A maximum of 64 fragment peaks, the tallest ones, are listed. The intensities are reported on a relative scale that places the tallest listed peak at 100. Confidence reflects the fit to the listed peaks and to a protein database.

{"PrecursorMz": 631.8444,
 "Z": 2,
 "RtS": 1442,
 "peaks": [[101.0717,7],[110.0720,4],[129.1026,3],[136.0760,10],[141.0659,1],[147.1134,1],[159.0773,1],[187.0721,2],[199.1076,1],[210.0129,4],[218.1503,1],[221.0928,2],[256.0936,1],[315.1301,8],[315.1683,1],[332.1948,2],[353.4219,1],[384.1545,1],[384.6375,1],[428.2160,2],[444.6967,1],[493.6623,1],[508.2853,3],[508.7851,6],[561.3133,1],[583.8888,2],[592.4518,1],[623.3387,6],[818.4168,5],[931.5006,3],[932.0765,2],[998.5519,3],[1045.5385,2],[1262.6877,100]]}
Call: KRFEQEINAK
Assignment confidence: 90%
PTMs: none
Bonds covered: 5 of 9
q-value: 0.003
Source protein: Serine/threonine-protein kinase 10 (STK10, O94804)
Protein positions: 596-605
Measured neutral mass: 1261.674 Da
Order not fixed by the main ion series: K1-E4, Q5-E6
Assignments:
101.0717	imm. Q
129.1026	y1-H2O
147.1134	y1
218.1503	y2
315.1683	y3-NH3
332.1948	y3
561.3133	b4
623.3387	p-NH3 2+
818.4168	b6
931.5006	b7
1045.5385	b8
1262.6877	p

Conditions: Sample origin: Homo sapiens. The sample: material: lung tumor tissue; clinical group: non-small cell lung carcinoma; extract: MHC class I immunoprecipitation (W6/32), eluted peptides. No enzymatic digestion preceded the measurement of these peptides. Acquisition instrument: orbitrap.